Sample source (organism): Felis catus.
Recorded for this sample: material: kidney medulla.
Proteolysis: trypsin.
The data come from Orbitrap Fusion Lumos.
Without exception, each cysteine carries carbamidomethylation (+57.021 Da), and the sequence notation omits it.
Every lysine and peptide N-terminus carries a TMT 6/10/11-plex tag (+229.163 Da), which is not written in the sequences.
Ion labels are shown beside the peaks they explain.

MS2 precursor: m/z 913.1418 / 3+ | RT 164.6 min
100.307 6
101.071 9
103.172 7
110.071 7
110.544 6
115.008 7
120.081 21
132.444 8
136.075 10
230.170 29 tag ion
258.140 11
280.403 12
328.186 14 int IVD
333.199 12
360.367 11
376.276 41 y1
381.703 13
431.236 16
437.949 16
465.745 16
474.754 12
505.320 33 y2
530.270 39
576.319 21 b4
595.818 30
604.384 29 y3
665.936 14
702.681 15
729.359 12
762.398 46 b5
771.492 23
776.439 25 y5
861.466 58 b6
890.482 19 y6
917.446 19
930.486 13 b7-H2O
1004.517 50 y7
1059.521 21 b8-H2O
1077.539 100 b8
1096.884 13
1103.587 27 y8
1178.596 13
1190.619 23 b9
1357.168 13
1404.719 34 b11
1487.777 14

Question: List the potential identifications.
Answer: SGTTWVSEIVDMVVNNGDVEK
Certainty: 99%

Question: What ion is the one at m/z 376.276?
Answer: m/z 376.276 represents y1, namely the last residue (K), charge 1+.

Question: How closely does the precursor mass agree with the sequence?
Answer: Expected m/z 913.1421; deviation -0.4 ppm.